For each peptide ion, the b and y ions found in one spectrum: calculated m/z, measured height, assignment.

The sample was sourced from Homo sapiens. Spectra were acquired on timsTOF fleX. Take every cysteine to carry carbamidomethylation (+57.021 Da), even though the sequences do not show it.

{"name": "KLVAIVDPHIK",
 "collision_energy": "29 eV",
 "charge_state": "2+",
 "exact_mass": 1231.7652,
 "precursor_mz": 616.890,
 "peakList": [[242.186, 790, "b2"], [494.309, 999, "y4"], [525.376, 494, "b5"], [708.404, 285, "y6"], [739.471, 966, "b7"], [821.488, 220, "y7"], [892.525, 472, "y8"], [991.594, 582, "y9"]]}

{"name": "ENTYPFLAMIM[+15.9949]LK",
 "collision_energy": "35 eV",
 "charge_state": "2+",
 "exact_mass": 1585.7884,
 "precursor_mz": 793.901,
 "peakList": [[345.140, 548, "b3"], [508.204, 658, "b4"], [520.316, 463, "y4"], [651.357, 621, "y5"], [722.394, 451, "y6"], [835.478, 463, "y7"], [865.409, 463, "b7"], [982.546, 110, "y8"], [1079.599, 999, "y9"], [1242.662, 451, "y10"]]}

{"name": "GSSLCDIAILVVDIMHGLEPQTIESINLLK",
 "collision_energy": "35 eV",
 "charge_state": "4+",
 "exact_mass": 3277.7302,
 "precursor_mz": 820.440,
 "peakList": [[465.287, 390, "y8++"], [515.811, 919, "y9++"], [628.366, 579, "y11++"], [687.440, 490, "y6"], [733.319, 380, "b7"], [804.356, 290, "b8"], [816.483, 999, "y7"], [917.440, 460, "b9"], [929.567, 729, "y8"], [1012.513, 739, "b19++"], [1030.524, 490, "b10"], [1030.614, 470, "y9"], [1075.580, 809, "y19++"], [1125.114, 779, "y20++"], [1129.592, 390, "b11"], [1228.661, 440, "b12"], [1255.726, 360, "y11"]]}

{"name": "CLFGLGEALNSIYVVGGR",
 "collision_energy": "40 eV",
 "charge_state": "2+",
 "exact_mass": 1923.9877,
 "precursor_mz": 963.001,
 "peakList": [[289.162, 749, "y3"], [478.212, 999, "b4"], [650.362, 812, "y6"], [964.521, 780, "y9"], [1075.524, 999, "b10"], [1077.605, 484, "y10"], [1277.685, 140, "y12"], [1334.706, 343, "y13"], [1651.880, 297, "y16"]]}

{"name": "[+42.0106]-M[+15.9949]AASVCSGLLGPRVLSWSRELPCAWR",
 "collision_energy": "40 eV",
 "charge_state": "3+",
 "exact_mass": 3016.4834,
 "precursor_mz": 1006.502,
 "peakList": [[780.891, 984, "y12++"], [785.908, 999, "b15++"], [802.403, 151, "y6"], [985.513, 893, "y16++"], [1087.547, 605, "y8"]]}

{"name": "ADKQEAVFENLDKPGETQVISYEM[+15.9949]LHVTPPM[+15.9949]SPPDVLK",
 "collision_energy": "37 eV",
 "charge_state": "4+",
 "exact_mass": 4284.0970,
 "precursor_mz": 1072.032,
 "peakList": [[572.267, 709, "b5"], [643.305, 935, "b6"], [742.373, 999, "b7"], [1037.005, 870, "y18++"], [1143.081, 435, "y20++"], [1197.618, 902, "y11"], [1399.193, 677, "y25++"]]}

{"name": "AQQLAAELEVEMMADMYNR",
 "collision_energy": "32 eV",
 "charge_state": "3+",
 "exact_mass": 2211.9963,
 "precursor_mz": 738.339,
 "peakList": [[441.246, 601, "b4"], [450.689, 637, "y7++"], [452.225, 575, "y3"], [512.283, 486, "b5"], [516.209, 504, "y8++"], [583.266, 734, "y4"], [583.320, 566, "b6"], [630.265, 663, "y10++"], [698.293, 999, "y5"], [712.362, 97, "b7"], [769.330, 575, "y6"], [825.446, 177, "b8"], [900.370, 814, "y7"], [954.489, 309, "b9"], [1007.458, 371, "y17++"], [1031.411, 477, "y8"], [1053.557, 194, "b10"], [1160.453, 557, "y9"], [1182.600, 159, "b11"], [1259.522, 327, "y10"], [1313.641, 442, "b12"], [1388.564, 530, "y11"]]}

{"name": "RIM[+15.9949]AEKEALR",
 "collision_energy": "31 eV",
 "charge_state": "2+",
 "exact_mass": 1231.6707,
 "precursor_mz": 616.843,
 "peakList": [[270.192, 318, "b2"], [359.240, 231, "y3"], [488.283, 139, "y4"], [616.378, 399, "y5"], [745.403, 999, "b6"], [745.420, 271, "y6"], [816.457, 254, "y7"], [945.482, 254, "b8"], [963.493, 583, "y8"], [1058.566, 266, "b9"], [1076.577, 254, "y9"]]}

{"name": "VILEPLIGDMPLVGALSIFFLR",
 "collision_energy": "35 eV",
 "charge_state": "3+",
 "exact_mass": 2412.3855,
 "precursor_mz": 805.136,
 "peakList": [[582.340, 414, "y4"], [695.424, 431, "y5"], [778.507, 844, "b7"], [782.456, 672, "y6"], [895.540, 465, "y7"], [966.577, 500, "y8"], [1023.599, 999, "y9"], [1081.596, 706, "b10"], [1122.667, 155, "y10"]]}